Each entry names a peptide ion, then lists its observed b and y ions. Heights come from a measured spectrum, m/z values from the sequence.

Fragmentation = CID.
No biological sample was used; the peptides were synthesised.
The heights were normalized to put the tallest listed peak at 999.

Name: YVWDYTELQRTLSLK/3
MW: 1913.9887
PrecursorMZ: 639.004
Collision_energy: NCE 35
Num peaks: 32
230.660 1 y4²⁺
260.197 1 y2
263.139 57 b2
281.184 1 y5²⁺
347.229 1 y3
359.235 1 y6²⁺
423.264 1 y7²⁺
449.218 5 b3
460.313 1 y4
479.806 5 y8²⁺
544.327 5 y9²⁺
561.361 1 y5
564.245 6 b4
594.851 15 y10²⁺
676.383 37 y11²⁺
677.825 7 b10²⁺
717.462 1 y6
727.309 2 b5
728.349 1 b11²⁺
733.896 73 y12²⁺
826.936 999 y13²⁺
828.356 283 b6
845.520 1 y7
876.470 25 y14²⁺
884.949 1 b14²⁺
957.399 1 b7
958.604 1 y8
1070.483 1 b8
1188.695 1 y10
1198.542 1 b9
1354.643 1 b10
1655.806 1 b13

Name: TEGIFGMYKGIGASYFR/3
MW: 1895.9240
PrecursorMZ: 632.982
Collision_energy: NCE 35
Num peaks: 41
231.098 106 b2
243.129 11 y3²⁺
286.645 7 y4²⁺
288.119 79 b3
322.164 10 y5²⁺
322.187 10 y2
350.674 5 y6²⁺
401.203 108 b4
407.216 12 y7²⁺
485.251 36 y3
499.775 30 y9²⁺
514.250 16 b9²⁺
542.760 38 b10²⁺
548.271 68 b5
572.283 75 y4
581.306 73 y10²⁺
599.302 103 b11²⁺
605.293 224 b6
627.813 3 b12²⁺
643.320 40 y5
646.826 37 y11²⁺
663.332 20 b13²⁺
675.337 324 y12²⁺
700.341 224 y6
706.848 25 b14²⁺
736.333 23 b7
748.871 870 y13²⁺
788.379 7 b15²⁺
813.425 15 y7
833.924 999 y15²⁺
861.913 3 b16²⁺
870.447 55 y8
898.445 36 y16²⁺
899.397 53 b8
998.542 2 y9
1027.492 7 b9
1084.513 31 b10
1161.605 3 y10
1197.597 7 b11
1254.619 2 b12
1349.667 1 y12

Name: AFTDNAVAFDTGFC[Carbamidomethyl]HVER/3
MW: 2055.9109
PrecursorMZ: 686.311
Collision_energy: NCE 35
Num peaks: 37
202.119 1 y3²⁺
219.113 46 b2
304.162 4 y2
320.160 20 b3
350.663 1 y5²⁺
403.230 12 y3
424.198 15 y6²⁺
435.187 11 b4
452.708 26 y7²⁺
503.232 141 y8²⁺
540.289 49 y4
549.230 25 b5
560.746 43 y9²⁺
620.267 42 b6
634.280 102 y10²⁺
669.798 210 y11²⁺
700.320 20 y5
719.333 311 y12²⁺
719.336 311 b7
754.851 124 y13²⁺
790.373 29 b8
811.873 151 y14²⁺
827.851 4 b15²⁺
847.388 12 y6
869.386 153 y15²⁺
877.386 8 b16²⁺
904.409 19 y7
919.910 999 y16²⁺
937.441 5 b9
941.907 7 b17²⁺
993.444 6 y17²⁺
1005.457 14 y8
1052.468 7 b10
1120.484 9 y9
1153.516 1 b11
1210.537 1 b12
1338.590 2 y11

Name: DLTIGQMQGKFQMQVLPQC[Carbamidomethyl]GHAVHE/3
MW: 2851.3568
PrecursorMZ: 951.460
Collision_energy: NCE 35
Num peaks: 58
285.119 20 y2
325.156 2 y6²⁺
330.166 16 b3
384.188 13 y3
405.172 9 y7²⁺
443.250 16 b4
455.225 23 y4
469.201 9 y8²⁺
500.271 23 b5
517.727 126 y9²⁺
574.269 72 y10²⁺
592.284 26 y5
610.311 24 b11²⁺
623.803 23 y11²⁺
628.330 21 b6
649.305 29 y6
674.340 44 b12²⁺
687.833 20 y12²⁺
739.860 64 b13²⁺
753.353 35 y13²⁺
759.371 40 b7
803.889 87 b14²⁺
809.336 73 y7
817.382 14 y14²⁺
853.424 175 b15²⁺
887.429 101 b8
890.917 26 y15²⁺
909.966 130 b16²⁺
937.394 21 y8
944.451 1 b9
958.492 11 b17²⁺
983.475 79 y17²⁺
1022.521 8 b18²⁺
1034.447 999 y9
1047.504 43 y18²⁺
1072.546 35 b10
1102.537 12 b19²⁺
1113.024 105 y19²⁺
1147.531 273 y10
1177.054 21 y20²⁺
1199.577 49 b21²⁺
1205.564 329 y21²⁺
1219.614 34 b11
1235.095 19 b22²⁺
1246.600 86 y11
1262.106 51 y22²⁺
1284.630 148 b23²⁺
1312.630 34 y23²⁺
1347.673 44 b12
1353.159 9 b24²⁺
1374.658 25 y12
1478.713 27 b13
1505.699 14 y13
1606.772 9 b14
1633.757 4 y14
1705.840 22 b15
1780.826 2 y15
1818.924 63 b16

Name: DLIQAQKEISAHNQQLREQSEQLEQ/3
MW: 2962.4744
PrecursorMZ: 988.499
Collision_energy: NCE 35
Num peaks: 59
276.119 1 y2
342.202 39 b3
389.203 33 y3
399.229 4 b7²⁺
470.261 24 b4
517.262 52 y4
520.293 5 b9²⁺
541.298 59 b5
599.327 2 b11²⁺
630.315 6 y10²⁺
646.304 18 y5
667.857 120 b12²⁺
669.357 64 b6
694.344 1 y11²⁺
724.878 153 b13²⁺
733.336 85 y6
758.374 20 y12²⁺
788.908 67 b14²⁺
797.452 27 b7
815.395 27 y13²⁺
861.395 69 y7
883.924 202 y14²⁺
909.479 151 b16²⁺
919.443 89 y15²⁺
926.494 99 b8
962.959 82 y16²⁺
990.437 3 y8
1019.501 113 y17²⁺
1039.578 142 b9
1052.051 276 b18²⁺
1084.022 113 y18²⁺
1116.080 645 b19²⁺
1126.610 45 b10
1146.539 171 y9
1148.070 148 y19²⁺
1159.596 239 b20²⁺
1197.647 82 b11
1212.099 99 y20²⁺
1224.117 849 b21²⁺
1247.618 410 y21²⁺
1259.623 89 y10
1288.147 919 b22²⁺
1311.647 223 y22²⁺
1334.706 76 b12
1344.689 999 b23²⁺
1368.189 76 y23²⁺
1387.681 59 y11
1409.210 871 b24²⁺
1424.731 2 y24²⁺
1448.749 11 b13
1515.740 42 y12
1576.808 1 b14
1629.783 65 y13
1704.866 2 b15
1766.842 11 y14
1817.950 6 b16
1837.879 2 y15
1924.911 4 y16
1974.052 1 b17